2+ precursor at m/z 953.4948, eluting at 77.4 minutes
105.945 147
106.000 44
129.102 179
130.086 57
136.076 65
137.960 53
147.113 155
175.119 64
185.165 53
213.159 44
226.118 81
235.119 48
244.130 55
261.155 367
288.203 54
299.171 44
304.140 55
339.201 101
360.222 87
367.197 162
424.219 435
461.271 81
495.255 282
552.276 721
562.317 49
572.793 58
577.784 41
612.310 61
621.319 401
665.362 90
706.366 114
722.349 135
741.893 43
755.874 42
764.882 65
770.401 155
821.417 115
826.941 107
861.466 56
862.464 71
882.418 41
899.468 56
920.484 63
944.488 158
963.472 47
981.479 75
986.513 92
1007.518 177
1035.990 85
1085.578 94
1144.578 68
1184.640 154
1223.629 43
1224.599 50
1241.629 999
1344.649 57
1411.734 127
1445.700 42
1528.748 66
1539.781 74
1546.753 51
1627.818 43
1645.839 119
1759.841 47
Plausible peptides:
1. (pyro)-QAALGAGLPHSVVC(cam)TTVNK (99%)
Mods: cyclisation to pyroglutamate on the N-terminus and carbamidomethylation on C14; Monoisotopic mass: 1904.9778 Da; Precursor error: -1.5 ppm; Matched intensity: 86%; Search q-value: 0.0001; Observed mass: 1904.975 Da; Order not shown by the fragments: Q1-A2
Peaks accounted for:
105.945 147 ?
106.000 44 ?
129.102 179 y1-H2O
130.086 57 y1-NH3
136.076 65 ?
137.960 53 ?
147.113 155 y1
175.119 64 ?
185.165 53 ?
213.159 44 ?
226.118 81 a3
235.119 48 PH internal
244.130 55 y2-NH3
261.155 367 y2
288.203 54 ?
299.171 44 LGAG internal
304.140 55 ?
339.201 101 a4
360.222 87 y3
367.197 162 b4
424.219 435 b5
461.271 81 y4
495.255 282 b6
552.276 721 b7
562.317 49 y5
572.793 58 y10^2
577.784 41 ?
612.310 61 y11-H2O^2
621.319 401 y11^2
665.362 90 b8
706.366 114 y13^2
722.349 135 y6
741.893 43 y14^2
755.874 42 ?
764.882 65 b16-H2O^2
770.401 155 y15^2
821.417 115 y7
826.941 107 y16^2
861.466 56 ?
862.464 71 y17^2
882.418 41 ?
899.468 56 b10
920.484 63 y8
944.488 158 p-H2O^2
963.472 47 ?
981.479 75 ?
986.513 92 b11
1007.518 177 y9
1035.990 85 ?
1085.578 94 b12
1144.578 68 y10
1184.640 154 b13
1223.629 43 y11-H2O
1224.599 50 y11-NH3
1241.629 999 y11
1344.649 57 ?
1411.734 127 y13
1445.700 42 ?
1528.748 66 b16-H2O
1539.781 74 y15
1546.753 51 b16
1627.818 43 b17-H2O
1645.839 119 b17
1759.841 47 ?

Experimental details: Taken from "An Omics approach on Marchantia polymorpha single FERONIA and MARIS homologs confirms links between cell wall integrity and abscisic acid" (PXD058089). The origin of the sample is Marchantia polymorpha. Conditions of this sample: run type: fraction series; material: thallus with rhizoids; pooled conditions: Tak-1, Tak-2, Mpfer-1, Mpmri-1; extract: strong cation exchange fractionation; fraction: SCX fraction 5. Proteins were proteolysed with trypsin. Instrument used: Q Exactive Plus. Fragmentation used: HCD.